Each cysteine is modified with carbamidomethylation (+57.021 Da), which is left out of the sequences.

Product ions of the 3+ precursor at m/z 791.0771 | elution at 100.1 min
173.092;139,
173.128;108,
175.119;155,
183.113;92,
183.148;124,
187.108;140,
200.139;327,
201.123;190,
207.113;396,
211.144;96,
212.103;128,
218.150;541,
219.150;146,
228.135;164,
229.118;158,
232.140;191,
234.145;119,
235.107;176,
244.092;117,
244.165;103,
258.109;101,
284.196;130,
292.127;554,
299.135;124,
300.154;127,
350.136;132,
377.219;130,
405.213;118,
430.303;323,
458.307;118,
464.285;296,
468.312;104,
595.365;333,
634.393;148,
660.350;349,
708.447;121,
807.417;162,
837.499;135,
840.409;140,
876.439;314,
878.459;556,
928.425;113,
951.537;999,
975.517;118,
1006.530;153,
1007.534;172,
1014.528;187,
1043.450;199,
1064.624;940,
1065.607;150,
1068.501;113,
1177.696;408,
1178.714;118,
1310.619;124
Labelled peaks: 187.108 (b2), 200.139 (y2-H2O), 201.123 (y2-NH3), 218.150 (y2), 284.196 (internal-VIA), 350.136 (internal-SFD), 430.303 (y4), 660.350 (y6), 807.417 (y7), 876.439 (b8), 878.459 (y8), 975.517 (b9)
Proposed peptide: VSFDADKLVENFKAFN(+0.98)DVIAK (confidence 0.85)
Modifications: deamidation on N16
Monoisotopic mass: 2370.2107 Da
Mass error: -0.5 ppm
Explained intensity: 28%
Order not fixed by the main ion series: V1-S2, F3-L8, E10-K13, N16-D17, V18-I19, A20-K21

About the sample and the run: This sample is of Streptococcus mutans serotype C origin. Streptococcus mutans wild type and deletion mutants of sortase A and the 4'-phosphopantetheinyl transferase Sfp were compared. These runs are the proteomes of cytoplasmic membrane preparations from each strain. The design tests how the gene deletions change the membrane proteome. The sample: material: cytoplasmic membrane; medium: Terleckyj defined medium; genotype: srtA deletion. Proteolytic enzyme: trypsin. Instrument of acquisition: Q Exactive HF.